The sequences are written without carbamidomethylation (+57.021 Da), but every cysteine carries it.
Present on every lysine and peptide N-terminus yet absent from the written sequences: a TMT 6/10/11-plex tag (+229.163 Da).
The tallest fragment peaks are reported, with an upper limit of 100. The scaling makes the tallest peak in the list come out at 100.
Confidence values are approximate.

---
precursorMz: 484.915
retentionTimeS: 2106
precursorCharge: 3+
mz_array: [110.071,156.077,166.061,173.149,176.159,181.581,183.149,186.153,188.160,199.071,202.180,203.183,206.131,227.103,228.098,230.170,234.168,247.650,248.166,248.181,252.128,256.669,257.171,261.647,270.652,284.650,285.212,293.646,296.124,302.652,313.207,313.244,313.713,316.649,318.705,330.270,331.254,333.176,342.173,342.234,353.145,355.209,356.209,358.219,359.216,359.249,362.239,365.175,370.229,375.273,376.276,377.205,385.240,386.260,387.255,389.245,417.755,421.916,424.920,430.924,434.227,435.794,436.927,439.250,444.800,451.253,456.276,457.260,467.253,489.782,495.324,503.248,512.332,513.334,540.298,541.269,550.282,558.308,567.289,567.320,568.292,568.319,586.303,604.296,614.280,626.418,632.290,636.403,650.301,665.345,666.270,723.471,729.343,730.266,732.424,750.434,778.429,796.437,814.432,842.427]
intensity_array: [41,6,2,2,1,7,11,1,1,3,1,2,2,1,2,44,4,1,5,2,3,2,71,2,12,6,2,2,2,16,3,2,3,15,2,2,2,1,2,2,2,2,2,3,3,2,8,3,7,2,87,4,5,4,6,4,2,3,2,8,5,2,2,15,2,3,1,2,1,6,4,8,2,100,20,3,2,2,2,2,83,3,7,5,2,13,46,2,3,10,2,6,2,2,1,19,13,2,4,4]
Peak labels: 376.276 (y1 +K), 513.334 (y2 +H), 257.171 (y2 2+), 626.418 (y3 +I), 313.713 (y3 2+), 723.471 (y4 +P), 362.239 (y4 2+), 377.205 (b1 +M[Oxidation]), 434.227 (b2 +G), 730.266 (b4 +S[Phospho]E), 359.249 (y1-NH3), 495.324 (y2-H2O), 417.755 (y5-H2O 2+), 489.782 (y7-H3PO4 2+), 370.229 (b2-CH4SO), 503.248 (b3-H3PO4), 632.290 (b4-H3PO4), 666.270 (b4-CH4SO), 729.343 (b5-H3PO4), 842.427 (b6-H3PO4), 227.103 (EP internal), 110.071 (immonium H), 230.170 (whole tag)
Best match: M[Oxidation]GS[Phospho]EPIHK
Probability: 0.99
Modifications: oxidation on M1 and phosphorylation on S3; Calculated monoisotopic mass: 1451.7249 Da; From protein: Regulator of chromosome condensation, putative (PF3D7_0418600, Q8I1Q1); Residues: 1686-1693; Neutral mass: 1451.723 Da; Stretches of unproven order: S3-E4

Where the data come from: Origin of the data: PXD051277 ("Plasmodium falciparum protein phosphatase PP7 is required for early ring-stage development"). The sample comes from Plasmodium falciparum 3D7. Proteins were proteolysed with trypsin. Precursors were fragmented using HCD; instrument: Orbitrap Eclipse.